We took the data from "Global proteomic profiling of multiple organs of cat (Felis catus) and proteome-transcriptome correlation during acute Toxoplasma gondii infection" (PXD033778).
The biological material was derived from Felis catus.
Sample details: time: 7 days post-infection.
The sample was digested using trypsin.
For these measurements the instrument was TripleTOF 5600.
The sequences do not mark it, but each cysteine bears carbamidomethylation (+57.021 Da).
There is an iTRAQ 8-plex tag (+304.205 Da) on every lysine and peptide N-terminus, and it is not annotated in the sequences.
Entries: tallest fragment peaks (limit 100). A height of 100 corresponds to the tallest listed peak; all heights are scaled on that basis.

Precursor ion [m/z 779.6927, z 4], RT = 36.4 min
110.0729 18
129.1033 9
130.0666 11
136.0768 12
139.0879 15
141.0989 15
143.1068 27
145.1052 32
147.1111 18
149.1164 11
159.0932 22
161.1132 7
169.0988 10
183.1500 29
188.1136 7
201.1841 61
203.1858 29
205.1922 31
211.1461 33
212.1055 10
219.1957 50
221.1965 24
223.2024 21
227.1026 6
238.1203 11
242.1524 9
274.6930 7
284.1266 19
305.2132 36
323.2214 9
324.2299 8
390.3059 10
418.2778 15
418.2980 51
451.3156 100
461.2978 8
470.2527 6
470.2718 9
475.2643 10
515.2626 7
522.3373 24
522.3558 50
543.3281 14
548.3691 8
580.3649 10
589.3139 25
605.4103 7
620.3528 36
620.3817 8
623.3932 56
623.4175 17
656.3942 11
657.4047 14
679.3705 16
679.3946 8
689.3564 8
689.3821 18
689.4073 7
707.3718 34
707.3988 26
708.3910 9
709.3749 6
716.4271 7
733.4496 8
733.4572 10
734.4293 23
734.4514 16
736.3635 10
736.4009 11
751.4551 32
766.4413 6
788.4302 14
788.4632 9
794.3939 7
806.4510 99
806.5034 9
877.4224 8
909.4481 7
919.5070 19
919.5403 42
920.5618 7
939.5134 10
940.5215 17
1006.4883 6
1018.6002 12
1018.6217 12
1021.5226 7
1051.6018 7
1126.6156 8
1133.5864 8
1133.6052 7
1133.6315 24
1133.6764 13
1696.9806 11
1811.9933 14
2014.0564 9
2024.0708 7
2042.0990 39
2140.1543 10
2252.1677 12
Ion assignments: y1 (451.3156); b5 (806.4510); y3 (623.3932); b1 (418.2980); y2 (522.3558); b6 (919.5403); b13 (2042.0990); whole tag (305.2132); b3 (620.3528); y4 (751.4551); b4 (707.3988); b8 (1133.6315); y4-NH3 (734.4293); b4-H2O (689.3821); internal DMK (679.3705); b11 (1811.9933); b5-H2O (788.4302); b7 (1018.6002); b10 (1696.9806); a1 (390.3059); a4 (679.3946); b15++ (1126.6156); internal PLI (324.2299); y4-H2O (733.4496); b13-H2O (2024.0708); internal DMKD (794.3939)
Candidate: ISDSVLVDMKDTEPLIQTAK (99%)
Mods: only the fixed ones
Chemical formula: C116[13C]21H235N32[15N]3O43S
Calculated monoisotopic mass: 3114.7614 Da
Backbone bonds with an ion: 15 of 19
Observed mass: 3114.742 Da
Order not fixed by the main ion series: S2-D3, M9-K10, T12-E13, P14-L15